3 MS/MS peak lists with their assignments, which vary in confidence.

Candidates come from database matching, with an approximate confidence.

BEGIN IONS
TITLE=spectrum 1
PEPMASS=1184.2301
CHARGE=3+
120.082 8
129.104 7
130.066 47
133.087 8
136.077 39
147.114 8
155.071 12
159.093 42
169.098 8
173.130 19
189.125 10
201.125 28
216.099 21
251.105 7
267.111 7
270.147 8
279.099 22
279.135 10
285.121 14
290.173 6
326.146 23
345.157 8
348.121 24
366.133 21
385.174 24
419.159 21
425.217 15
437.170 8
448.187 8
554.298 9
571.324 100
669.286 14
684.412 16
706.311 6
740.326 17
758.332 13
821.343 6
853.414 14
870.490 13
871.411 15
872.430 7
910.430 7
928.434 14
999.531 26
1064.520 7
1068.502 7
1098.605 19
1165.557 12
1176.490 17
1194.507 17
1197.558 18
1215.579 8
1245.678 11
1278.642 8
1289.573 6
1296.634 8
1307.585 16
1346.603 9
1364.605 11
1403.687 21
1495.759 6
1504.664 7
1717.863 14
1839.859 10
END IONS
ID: MSMKEVDEQMLSVQSKN[+0.9840]SSYFVEWIPNNVK selected as M+2
Est. probability: 0.50
Other contenders: MSMKEVDEQ[+0.9840]MLSVQSKNSSYFVEWIPNNVK selected as M+2, probability 0.20; MSMKEVDEQMLSVQ[+0.9840]SKNSSYFVEWIPNNVK selected as M+2, probability 0.15; other, probability 0.15
Assignments, taking the likeliest candidate:
ion	m/z
y1	147.114
y5	571.324
y6	684.412
y7	870.490
y8	999.531
y9	1098.605
y10	1245.678
y12	1495.759
y1-H2O	129.104
y5-NH3	554.298
b6-NH3 2+	345.157
internal-PNN	326.146
internal-PNNV	425.217
Imm-F	120.082
Imm-Y	136.077
Imm-W	159.093

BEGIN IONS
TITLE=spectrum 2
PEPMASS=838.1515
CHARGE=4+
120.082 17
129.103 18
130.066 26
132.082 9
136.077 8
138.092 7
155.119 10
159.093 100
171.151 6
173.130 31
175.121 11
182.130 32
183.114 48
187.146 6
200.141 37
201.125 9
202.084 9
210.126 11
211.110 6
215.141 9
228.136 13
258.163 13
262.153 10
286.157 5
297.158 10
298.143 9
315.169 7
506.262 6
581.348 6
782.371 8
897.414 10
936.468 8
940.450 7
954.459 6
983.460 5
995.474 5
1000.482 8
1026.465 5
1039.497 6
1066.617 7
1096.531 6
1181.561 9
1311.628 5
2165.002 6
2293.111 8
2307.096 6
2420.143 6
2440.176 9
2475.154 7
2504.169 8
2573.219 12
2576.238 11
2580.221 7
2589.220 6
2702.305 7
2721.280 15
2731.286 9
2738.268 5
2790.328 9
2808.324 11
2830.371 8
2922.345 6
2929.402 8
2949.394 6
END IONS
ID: no peptide assigned

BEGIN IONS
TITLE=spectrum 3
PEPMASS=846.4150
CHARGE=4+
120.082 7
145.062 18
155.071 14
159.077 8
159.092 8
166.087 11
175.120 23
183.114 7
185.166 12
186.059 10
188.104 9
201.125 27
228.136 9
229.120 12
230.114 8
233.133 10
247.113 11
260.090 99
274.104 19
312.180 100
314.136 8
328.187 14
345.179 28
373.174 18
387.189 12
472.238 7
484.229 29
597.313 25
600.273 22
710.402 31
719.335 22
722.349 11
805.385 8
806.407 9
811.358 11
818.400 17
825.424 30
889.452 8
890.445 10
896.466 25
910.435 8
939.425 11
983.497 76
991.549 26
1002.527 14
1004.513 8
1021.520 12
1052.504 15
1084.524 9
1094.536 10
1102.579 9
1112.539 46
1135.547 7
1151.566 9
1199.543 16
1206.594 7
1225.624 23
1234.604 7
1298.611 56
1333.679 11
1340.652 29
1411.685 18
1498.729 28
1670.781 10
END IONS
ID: SGDIVM[+15.9949]IQSEHTGAIDVLSADLESADLLGDHR selected as M+2
Est. probability: 0.98
Modifications: oxidation on M6
Molecular formula: C141H230N40O54S
Calculated monoisotopic mass: 3379.6202 Da
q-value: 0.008
Assignments:
ion	m/z
y1	175.120
y2	312.180
y4	484.229
y5	597.313
y6	710.402
y7	825.424
y8	896.466
y9	983.497
y10	1112.539
y11	1225.624
y12	1340.652
y13	1411.685
y14	1498.729
y15 2+	806.407
b2	145.062
b3	260.090
b4	373.174
b5	472.238
b16	1670.781
y10-H2O	1094.536
a4	345.179
internal-TG	159.077
internal-LS-H2O	183.114
internal-LS	201.125
internal-DI	229.120
internal-TGA	230.114
internal-VM[+15.9949]	247.113
internal-SAD	274.104
internal-DIV	328.187
internal-LSAD	387.189

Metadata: Sample source (organism): Homo sapiens. Digested with trypsin. Source instrument: Q Exactive. Charge deconvolution was applied to those fragments whose charge was readable.